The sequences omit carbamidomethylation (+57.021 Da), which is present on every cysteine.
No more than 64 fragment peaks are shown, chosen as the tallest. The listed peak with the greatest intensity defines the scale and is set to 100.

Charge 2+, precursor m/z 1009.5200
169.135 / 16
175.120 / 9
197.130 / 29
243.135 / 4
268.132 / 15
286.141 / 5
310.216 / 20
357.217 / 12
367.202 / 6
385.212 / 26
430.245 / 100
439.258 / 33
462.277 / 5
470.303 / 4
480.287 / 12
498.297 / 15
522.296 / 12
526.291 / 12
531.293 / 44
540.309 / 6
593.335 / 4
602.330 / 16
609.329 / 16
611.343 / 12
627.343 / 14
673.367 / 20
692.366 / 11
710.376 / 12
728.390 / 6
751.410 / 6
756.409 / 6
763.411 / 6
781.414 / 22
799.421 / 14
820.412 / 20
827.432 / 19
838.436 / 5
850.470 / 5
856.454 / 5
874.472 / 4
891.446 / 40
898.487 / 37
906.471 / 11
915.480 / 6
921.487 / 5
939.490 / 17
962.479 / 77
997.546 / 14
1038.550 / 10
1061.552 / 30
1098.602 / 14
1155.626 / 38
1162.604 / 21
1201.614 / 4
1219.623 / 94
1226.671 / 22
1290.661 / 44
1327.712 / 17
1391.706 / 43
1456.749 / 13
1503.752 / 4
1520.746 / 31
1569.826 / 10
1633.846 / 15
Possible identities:
1) TSPVLETAGTVAAM[+15.9949]AATPSAR, secure, 99%
Modifications: oxidation on M14
Elemental formula: C84H144N24O31S
Mass error: +5.2 ppm
Cleavages seen: 17 of 20
From protein: Pseudouridylate synthase TRUB1 (TRUB1, Q8WWH5)
Position in protein: 18-38
Organism: Homo sapiens
Order not shown by the fragments: T1-S2, P18-A20
Assigned peaks: int(PV-CO) = 169.135; y1 = 175.120; int(PV) = 197.130; int(LE) = 243.135; b3-H2O = 268.132; b3 = 286.141; int(PVL) = 310.216; a4 = 357.217; b4-H2O = 367.202; b4 = 385.212; y4 = 430.245; int(PVLE) = 439.258; a5 = 470.303; b5-H2O = 480.287; b5 = 498.297; y5 = 531.293; int(PVLET) = 540.309; y6 = 602.330; b6-H2O = 609.329; int(PVLETA) = 611.343; b6 = 627.343; y7 = 673.367; b7-H2O = 710.376; b7 = 728.390; y8-CH4SO = 756.409; b8-H2O = 781.414; b8 = 799.421; y8 = 820.412; b9-H2O = 838.436; b9 = 856.454; y9 = 891.446; y10-CH4SO = 898.487; y19-H2O²⁺ = 906.471; y19²⁺ = 915.480; b10-H2O = 939.490; y10 = 962.479; y11-CH4SO = 997.546; b11-H2O = 1038.550; y11 = 1061.552; y12-CH4SO = 1098.602; y13-CH4SO = 1155.626; y12 = 1162.604; y13-H2O = 1201.614; y13 = 1219.623; y14 = 1290.661; y15-CH4SO = 1327.712; y15 = 1391.706; y16-CH4SO = 1456.749; y16 = 1520.746; y17 = 1633.846

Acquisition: Sample species: Homo sapiens. Acquired with HCD fragmentation.